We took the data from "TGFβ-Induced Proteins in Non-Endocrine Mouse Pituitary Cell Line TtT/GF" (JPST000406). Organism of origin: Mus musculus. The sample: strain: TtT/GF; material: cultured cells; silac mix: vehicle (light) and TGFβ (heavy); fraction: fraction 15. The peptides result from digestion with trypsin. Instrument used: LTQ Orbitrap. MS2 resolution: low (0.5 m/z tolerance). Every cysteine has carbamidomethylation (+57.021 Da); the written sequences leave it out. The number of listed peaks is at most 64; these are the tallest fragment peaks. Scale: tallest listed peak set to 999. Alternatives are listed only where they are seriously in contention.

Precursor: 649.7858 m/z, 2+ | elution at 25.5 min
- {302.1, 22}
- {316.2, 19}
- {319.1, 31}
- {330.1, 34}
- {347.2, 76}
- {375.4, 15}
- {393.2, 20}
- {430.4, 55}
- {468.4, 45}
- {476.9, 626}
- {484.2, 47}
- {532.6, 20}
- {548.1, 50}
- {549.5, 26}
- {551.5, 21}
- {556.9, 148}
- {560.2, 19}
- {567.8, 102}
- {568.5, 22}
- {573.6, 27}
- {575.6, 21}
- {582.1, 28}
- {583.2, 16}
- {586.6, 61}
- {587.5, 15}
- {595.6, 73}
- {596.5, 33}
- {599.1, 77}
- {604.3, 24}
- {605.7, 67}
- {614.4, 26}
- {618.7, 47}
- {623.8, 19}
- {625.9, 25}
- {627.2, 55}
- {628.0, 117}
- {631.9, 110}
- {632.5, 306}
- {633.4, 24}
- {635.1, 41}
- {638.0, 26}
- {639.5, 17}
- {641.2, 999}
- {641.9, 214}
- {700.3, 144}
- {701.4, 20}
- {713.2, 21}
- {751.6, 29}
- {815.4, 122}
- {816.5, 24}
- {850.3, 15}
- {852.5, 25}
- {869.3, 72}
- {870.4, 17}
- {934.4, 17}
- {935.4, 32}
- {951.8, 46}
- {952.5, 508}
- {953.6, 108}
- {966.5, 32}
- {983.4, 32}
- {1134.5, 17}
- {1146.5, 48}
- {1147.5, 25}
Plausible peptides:
1. WCHDNGVNYK[+6.0201] | 0.99
Precursor error: -2.7 ppm; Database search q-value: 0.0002; Stretches of unproven order: G6-V7
Fragment ions:
m/z 316.2: y2
m/z 319.1: a2
m/z 347.2: b2
m/z 430.4: y3
m/z 476.9: y8^2
m/z 484.2: b3
m/z 556.9: y9^2
m/z 641.2: precursor-18^2
m/z 700.3: y6
m/z 701.4: y6+i
m/z 713.2: b5
m/z 815.4: y7
m/z 816.5: y7+i
m/z 869.3: b7
m/z 870.4: b7+i
m/z 935.4: y8-17
m/z 952.5: y8
m/z 953.6: y8+i
m/z 983.4: b8
m/z 1146.5: b9
m/z 1147.5: b9+i